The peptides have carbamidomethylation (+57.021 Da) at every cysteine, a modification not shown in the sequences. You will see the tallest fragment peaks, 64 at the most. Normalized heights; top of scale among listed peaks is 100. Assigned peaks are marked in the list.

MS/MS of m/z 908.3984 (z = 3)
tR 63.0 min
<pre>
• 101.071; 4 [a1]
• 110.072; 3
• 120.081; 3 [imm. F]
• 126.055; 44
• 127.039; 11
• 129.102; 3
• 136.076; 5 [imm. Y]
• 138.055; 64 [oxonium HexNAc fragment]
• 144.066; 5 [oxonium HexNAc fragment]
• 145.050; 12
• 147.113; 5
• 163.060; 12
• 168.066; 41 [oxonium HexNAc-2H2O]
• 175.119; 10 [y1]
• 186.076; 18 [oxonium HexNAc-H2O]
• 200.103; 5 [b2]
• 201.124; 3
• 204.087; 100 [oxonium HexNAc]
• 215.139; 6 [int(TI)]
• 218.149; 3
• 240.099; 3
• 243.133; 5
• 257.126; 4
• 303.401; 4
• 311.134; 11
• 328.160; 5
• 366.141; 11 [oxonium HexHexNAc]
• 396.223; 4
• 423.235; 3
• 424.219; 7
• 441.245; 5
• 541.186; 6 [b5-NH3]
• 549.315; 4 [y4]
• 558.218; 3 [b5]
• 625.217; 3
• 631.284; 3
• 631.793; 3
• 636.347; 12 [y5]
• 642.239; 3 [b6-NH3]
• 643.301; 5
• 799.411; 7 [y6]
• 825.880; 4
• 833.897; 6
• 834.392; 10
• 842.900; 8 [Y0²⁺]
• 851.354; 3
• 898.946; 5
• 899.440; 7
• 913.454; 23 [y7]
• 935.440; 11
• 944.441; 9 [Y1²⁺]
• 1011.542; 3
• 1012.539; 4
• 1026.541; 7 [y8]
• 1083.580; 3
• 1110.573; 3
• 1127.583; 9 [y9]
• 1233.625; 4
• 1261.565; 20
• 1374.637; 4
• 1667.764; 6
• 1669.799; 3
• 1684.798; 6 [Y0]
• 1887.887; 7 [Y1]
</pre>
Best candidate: QADNETINYSNFLR plus an N-glycan near 1038 Da; its composition is open (0.90)
Observed mass: 2722.173 Da

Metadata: The study covers Homo sapiens and Mus musculus. Protease for the digest: trypsin. These are HCD spectra.